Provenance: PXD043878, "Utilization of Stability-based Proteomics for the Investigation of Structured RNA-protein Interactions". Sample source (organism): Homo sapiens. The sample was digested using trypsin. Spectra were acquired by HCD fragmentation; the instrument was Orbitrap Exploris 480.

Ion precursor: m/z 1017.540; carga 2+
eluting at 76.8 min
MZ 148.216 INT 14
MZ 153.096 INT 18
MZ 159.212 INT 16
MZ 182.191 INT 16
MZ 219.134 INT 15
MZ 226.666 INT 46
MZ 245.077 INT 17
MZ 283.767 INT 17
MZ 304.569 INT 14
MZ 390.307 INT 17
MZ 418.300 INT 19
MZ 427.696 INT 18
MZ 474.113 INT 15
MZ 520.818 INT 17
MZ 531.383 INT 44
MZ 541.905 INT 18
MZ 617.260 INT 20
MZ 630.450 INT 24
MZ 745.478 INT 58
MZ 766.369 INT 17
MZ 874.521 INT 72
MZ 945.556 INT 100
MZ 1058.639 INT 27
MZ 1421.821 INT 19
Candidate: (+304.21)-LIVDEAINEDNSVVSL 99%
Mods: a TMTpro tag on the N-terminus
Elemental formula: C82[13C]7H149N19[15N]2O32
Monoisotopic mass: 2033.0853 Da
Bond coverage: 8 of 15
Source protein: Transitional endoplasmic reticulum ATPase (VCP, P55072)
Residues: 26-41
Peptide ends: one end was not made by the enzyme
Ions assigned:
MZ 148.216 INT 14 [none]
MZ 153.096 INT 18 [none]
MZ 159.212 INT 16 [none]
MZ 182.191 INT 16 [none]
MZ 219.134 INT 15 [y2+]
MZ 226.666 INT 46 [none]
MZ 245.077 INT 17 [int DE]
MZ 283.767 INT 17 [none]
MZ 304.569 INT 14 [none]
MZ 390.307 INT 17 [a1+]
MZ 418.300 INT 19 [b1+]
MZ 427.696 INT 18 [none]
MZ 474.113 INT 15 [none]
MZ 520.818 INT 17 [none]
MZ 531.383 INT 44 [b2+]
MZ 541.905 INT 18 [none]
MZ 617.260 INT 20 [none]
MZ 630.450 INT 24 [b3+]
MZ 745.478 INT 58 [b4+]
MZ 766.369 INT 17 [none]
MZ 874.521 INT 72 [b5+]
MZ 945.556 INT 100 [b6+]
MZ 1058.639 INT 27 [b7+]
MZ 1421.821 INT 19 [none]